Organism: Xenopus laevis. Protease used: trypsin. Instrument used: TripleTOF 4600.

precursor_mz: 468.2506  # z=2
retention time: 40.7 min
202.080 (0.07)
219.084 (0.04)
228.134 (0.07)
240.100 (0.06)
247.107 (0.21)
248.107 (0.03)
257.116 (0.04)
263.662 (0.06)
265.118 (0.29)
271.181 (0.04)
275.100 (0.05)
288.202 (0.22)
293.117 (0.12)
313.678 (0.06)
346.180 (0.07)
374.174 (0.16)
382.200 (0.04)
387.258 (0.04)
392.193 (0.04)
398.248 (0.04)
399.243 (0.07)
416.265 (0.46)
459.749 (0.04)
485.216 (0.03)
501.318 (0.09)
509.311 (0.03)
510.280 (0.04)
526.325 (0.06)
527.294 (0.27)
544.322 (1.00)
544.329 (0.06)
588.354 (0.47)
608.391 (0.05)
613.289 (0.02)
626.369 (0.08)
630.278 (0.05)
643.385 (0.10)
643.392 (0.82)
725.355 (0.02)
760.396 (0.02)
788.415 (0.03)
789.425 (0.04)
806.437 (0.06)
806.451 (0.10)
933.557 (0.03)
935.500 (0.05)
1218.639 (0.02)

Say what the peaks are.
288.202 [y2 +LR], 416.265 [y3 +Q], 544.322 [y4 +Q], 643.392 [y5 +V], 806.451 [y6 +Y], 293.117 [b2 +EY], 271.181 [y2-NH3], 527.294 [y4-NH3], 626.369 [y5-NH3], 313.678 [y5-NH3++], 789.425 [y6-NH3], 275.100 [b2-H2O], 374.174 [b3-H2O], 630.278 [b5-H2O], 265.118 [a2], 935.500 [precursor], 228.134 [internal-VQ]

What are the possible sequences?
EYVQQLR - 99%

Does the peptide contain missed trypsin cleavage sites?
Zero missed sites.